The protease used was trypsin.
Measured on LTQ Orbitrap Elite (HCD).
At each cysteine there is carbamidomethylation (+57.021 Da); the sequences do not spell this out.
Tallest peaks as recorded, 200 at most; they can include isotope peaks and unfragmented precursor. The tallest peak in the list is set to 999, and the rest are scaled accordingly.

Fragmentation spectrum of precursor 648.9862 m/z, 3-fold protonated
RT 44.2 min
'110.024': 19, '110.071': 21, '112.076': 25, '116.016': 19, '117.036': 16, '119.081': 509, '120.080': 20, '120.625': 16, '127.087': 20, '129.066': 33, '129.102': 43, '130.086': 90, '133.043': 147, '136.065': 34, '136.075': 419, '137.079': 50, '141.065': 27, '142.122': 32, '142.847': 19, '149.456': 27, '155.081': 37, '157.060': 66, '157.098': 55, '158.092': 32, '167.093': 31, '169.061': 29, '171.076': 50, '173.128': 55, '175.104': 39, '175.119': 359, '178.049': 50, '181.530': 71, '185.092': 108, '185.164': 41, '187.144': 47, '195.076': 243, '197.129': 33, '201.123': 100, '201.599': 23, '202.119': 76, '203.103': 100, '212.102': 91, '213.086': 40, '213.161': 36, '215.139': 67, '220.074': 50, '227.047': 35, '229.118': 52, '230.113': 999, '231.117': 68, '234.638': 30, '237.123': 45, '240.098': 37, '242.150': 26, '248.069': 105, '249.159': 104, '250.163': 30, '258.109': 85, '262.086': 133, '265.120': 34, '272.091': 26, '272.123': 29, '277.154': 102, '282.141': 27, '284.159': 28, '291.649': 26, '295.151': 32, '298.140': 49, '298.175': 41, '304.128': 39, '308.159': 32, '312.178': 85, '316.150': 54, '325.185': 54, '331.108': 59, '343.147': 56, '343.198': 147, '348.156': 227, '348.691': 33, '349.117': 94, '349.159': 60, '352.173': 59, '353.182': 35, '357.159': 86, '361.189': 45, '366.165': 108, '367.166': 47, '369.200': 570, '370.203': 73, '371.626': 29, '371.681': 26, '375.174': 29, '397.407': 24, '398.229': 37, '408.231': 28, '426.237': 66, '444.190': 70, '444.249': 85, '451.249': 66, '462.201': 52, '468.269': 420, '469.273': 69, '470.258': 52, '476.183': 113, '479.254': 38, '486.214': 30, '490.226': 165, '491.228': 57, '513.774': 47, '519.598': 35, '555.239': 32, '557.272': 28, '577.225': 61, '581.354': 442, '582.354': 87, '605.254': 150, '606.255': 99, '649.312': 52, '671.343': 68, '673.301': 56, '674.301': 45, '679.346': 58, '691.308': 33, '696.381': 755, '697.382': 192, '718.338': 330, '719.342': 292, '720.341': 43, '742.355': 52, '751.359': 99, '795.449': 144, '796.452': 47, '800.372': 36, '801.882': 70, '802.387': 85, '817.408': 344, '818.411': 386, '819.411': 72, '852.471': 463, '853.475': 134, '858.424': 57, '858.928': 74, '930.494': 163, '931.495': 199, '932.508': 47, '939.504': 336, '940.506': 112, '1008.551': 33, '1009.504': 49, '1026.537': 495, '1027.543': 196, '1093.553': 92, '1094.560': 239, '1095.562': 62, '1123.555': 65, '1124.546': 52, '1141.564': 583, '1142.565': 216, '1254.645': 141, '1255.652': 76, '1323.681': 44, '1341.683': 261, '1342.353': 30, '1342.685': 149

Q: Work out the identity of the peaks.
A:
m/z 110.071: imm H
m/z 129.102: internal GV-CO
m/z 133.043: imm C(cam)
m/z 157.098: internal GV
m/z 158.092: y1-NH3
m/z 173.128: internal SL-CO
m/z 175.119: y1
m/z 185.164: internal IV-CO
m/z 187.144: internal LT-CO
m/z 197.129: internal LT-H2O
m/z 201.123: internal SL
m/z 202.119: a2
m/z 212.102: b2-H2O
m/z 213.086: b2-NH3
m/z 213.161: internal IV
m/z 215.139: internal LT
m/z 220.074: internal CS-CO
m/z 229.118: internal LN[Deamidated]
m/z 230.113: b2
m/z 231.117: b2 isotope
m/z 234.638: y4++
m/z 242.150: internal QL
m/z 248.069: internal CS
m/z 262.086: internal TC
m/z 272.123: internal GVD
m/z 295.151: y2-NH3
m/z 298.140: internal SLN[Deamidated]-H2O
m/z 312.178: y2
m/z 316.150: internal SLN[Deamidated]
m/z 325.185: b3-H2O
m/z 331.108: internal TCS-H2O
m/z 343.198: b3
m/z 348.691: y6++
m/z 349.117: internal TCS
m/z 352.173: y3-NH3
m/z 357.159: internal LTC-H2O
m/z 369.200: y3
m/z 370.203: y3 isotope
m/z 375.174: internal LTC
m/z 398.229: y7++
m/z 426.237: b4-H2O
m/z 444.249: b4
m/z 462.201: internal LTCS
m/z 468.269: y4
m/z 469.273: y4 isotope
m/z 470.258: y9++
m/z 476.183: internal CSLN[Deamidated]
m/z 513.774: y10++
m/z 581.354: y5
m/z 582.354: y5 isotope
m/z 671.343: y13++
m/z 673.301: b6-H2O
m/z 674.301: b6-H2O isotope
m/z 691.308: b6
m/z 696.381: y6
m/z 697.382: y6 isotope
m/z 742.355: y14-H2O++
m/z 751.359: y14++
m/z 795.449: y7
m/z 796.452: y7 isotope
m/z 801.882: y15++
m/z 802.387: y15++ isotope
m/z 852.471: y8
m/z 853.475: y8 isotope
m/z 858.424: y16++
m/z 858.928: y16++ isotope
m/z 939.504: y9
m/z 940.506: y9 isotope
m/z 1009.504: y10-NH3
m/z 1026.537: y10
m/z 1027.543: y10 isotope
m/z 1123.555: y11-H2O
m/z 1141.564: y11
m/z 1142.565: y11 isotope
m/z 1254.645: y12
m/z 1255.652: y12 isotope
m/z 1341.683: y13
m/z 1342.685: y13 isotope

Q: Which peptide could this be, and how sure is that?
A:
  TQLTCSLN[Deamidated]SSGVDIVGHR, very high, 99%

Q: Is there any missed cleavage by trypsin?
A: No.

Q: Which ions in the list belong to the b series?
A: b2, b3, b4 and b6.

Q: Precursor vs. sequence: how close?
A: Error in ppm: -0.2 (calculated m/z 648.9863).